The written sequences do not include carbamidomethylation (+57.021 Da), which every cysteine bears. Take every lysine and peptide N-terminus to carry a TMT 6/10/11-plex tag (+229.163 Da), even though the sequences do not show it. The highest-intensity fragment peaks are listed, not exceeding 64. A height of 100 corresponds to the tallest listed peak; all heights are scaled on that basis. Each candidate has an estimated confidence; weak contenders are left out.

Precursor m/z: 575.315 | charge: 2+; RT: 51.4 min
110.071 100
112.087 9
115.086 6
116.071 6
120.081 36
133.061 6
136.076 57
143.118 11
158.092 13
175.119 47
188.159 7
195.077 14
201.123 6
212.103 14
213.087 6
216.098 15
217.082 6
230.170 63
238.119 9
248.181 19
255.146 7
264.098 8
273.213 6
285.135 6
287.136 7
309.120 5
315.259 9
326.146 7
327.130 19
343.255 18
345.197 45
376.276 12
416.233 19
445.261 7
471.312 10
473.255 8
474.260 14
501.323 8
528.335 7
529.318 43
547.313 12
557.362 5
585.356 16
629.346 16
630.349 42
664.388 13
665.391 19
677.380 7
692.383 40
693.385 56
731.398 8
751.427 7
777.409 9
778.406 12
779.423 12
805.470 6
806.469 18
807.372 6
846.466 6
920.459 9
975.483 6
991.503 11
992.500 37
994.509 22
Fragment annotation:
175.119	y1 +R
807.372	y6
343.255	b1 +L
471.312	b2 +Q
585.356	b3 +N
846.466	b5 +FN
158.092	y1-17
287.136	y2-17
315.259	a1
557.362	a3
112.087	Imm-R-17
120.081	Imm-F
230.170	tag ion
Candidate peptides: {"LQNFNER": "95%"}
Bonds covered: 5 of 6; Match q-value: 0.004; Species: Homo sapiens; Observed mass: 1148.615 Da

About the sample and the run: Sample source (organism): Homo sapiens. Experimental condition: strain: HEK293; material: cell lysate; treatment: anti-myc co-immunoprecipitation (PMP22 bait); extract: anti-myc immunoprecipitate; method: TMT 6-plex, MudPIT LC-MS/MS. Digestion: trypsin. Peptides were fragmented with HCD.